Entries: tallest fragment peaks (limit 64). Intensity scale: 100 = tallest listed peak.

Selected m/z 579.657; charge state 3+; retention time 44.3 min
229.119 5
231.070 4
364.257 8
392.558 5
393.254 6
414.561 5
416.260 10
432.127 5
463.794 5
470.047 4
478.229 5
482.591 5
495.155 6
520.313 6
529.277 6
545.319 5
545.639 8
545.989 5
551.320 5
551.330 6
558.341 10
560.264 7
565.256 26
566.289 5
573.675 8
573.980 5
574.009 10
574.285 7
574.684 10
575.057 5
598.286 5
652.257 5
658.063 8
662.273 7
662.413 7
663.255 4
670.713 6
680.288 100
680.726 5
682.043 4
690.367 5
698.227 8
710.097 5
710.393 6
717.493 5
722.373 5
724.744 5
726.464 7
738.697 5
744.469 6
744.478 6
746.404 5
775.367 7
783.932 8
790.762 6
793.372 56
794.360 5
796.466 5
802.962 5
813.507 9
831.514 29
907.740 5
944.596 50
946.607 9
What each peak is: 478.229 [y(4)], 565.256 [y(5)], 680.288 [y(6)], 793.372 [y(7)], 744.478 [b(6)], 831.514 [b(7)], 416.260 [b(7)^2+], 944.596 [b(8)], 662.273 [y(6)-18], 663.255 [y(6)-17], 775.367 [y(7)-18], 726.464 [b(6)-18], 813.507 [b(7)-18], 463.794 [b(8)-18^2+], 573.980 [prec-17^3+], 229.119 [int LD]
Candidates:
1) FIRLLTSILDSSERS | good
PTMs: none; Monoisotopic mass: 1735.9468 Da; Intensity explained: 54%; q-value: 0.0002; Source protein: Kynureninase (Kynu, Q9CXF0); Observed mass: 1735.949 Da

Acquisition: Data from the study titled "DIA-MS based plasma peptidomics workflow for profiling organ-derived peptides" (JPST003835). In terms of species, the sample is from Mus musculus. No protease was added before measurement. Instrument for these spectra: timsTOF HT.